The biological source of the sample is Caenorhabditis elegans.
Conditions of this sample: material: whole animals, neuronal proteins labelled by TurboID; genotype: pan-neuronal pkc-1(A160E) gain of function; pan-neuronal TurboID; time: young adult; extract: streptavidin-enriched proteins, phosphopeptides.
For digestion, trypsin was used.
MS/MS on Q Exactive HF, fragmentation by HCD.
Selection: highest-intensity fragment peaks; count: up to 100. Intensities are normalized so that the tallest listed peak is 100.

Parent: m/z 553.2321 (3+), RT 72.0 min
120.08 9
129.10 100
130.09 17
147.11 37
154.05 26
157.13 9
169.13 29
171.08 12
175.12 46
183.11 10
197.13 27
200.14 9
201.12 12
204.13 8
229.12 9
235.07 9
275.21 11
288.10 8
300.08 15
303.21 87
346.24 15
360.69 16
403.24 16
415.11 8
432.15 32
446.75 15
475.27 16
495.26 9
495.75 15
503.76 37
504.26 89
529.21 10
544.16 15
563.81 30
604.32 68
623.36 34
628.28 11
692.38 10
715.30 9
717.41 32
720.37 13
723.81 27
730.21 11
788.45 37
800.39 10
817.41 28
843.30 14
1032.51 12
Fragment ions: {"y1": 147.11, "y2": 275.21, "y3": 346.24, "y6": 717.41, "y7": 788.45, "y9": 1032.51, "y12^2": 715.30, "b2": 229.12, "y1-H2O": 129.10, "y1-NH3": 130.09, "y13-H3PO4^2": 723.81, "b8-H3PO4": 843.30, "a2": 201.12}
Sequence: IDS[+79.9663]DDEDALEEAKK, probability 99%
Monoisotopic mass: 1656.6768 Da
Precursor error: -1.4 ppm
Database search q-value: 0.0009
Measured neutral mass: 1656.674 Da
Order not fixed by the main ion series: I1-D2, S3-D5, E6-D7, L9-E11